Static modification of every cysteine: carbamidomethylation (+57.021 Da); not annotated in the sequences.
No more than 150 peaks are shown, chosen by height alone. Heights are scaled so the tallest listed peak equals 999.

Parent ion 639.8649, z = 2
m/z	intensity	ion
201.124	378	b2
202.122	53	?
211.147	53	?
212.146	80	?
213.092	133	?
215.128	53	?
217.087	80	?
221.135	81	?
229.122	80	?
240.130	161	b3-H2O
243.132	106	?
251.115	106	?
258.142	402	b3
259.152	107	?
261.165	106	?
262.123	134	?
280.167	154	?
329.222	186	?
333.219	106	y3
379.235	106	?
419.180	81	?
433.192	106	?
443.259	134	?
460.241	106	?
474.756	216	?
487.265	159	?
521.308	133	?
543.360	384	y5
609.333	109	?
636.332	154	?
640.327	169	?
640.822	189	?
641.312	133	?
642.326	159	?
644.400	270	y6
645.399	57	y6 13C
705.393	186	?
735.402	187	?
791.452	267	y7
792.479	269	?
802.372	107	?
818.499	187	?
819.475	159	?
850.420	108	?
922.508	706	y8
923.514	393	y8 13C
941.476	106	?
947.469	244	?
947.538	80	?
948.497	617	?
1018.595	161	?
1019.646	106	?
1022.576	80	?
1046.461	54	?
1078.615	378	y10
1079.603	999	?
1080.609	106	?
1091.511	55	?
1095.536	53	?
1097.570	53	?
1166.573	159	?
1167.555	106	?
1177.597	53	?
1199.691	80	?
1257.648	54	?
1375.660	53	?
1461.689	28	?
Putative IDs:
- TVGVMFTPLSVK, highly likely
PTMs: none
Error: +7.7 ppm
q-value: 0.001
Protein match: Eukaryotic translation initiation factor 3 subunit F (EIF3F, A0A8C7UIY3)
Protein positions: 218-229
Taxon: Oncorhynchus mykiss
Observed mass: 1277.715 Da

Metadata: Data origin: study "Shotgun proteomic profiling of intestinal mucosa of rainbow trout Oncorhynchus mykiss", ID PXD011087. The sample analysed here came from Oncorhynchus mykiss. Posterior intestinal mucosa scraped, pooled from 3 fish, lysed in urea/thiourea/CHAPS buffer, FASP digestion with trypsin/Lys-C, iRT peptides spiked; microflow C18 LC on TripleTOF 5600+, information-dependent acquisition (Top-40) for library, SWATH for quantification. Recorded for this sample: material: posterior intestinal mucosa; treatment: mock exposure (sterile tryptic soya broth); time: 3 days post exposure; extract: FASP tryptic digest. Protein digestion was performed with trypsin. MS instrument: TripleTOF 5600.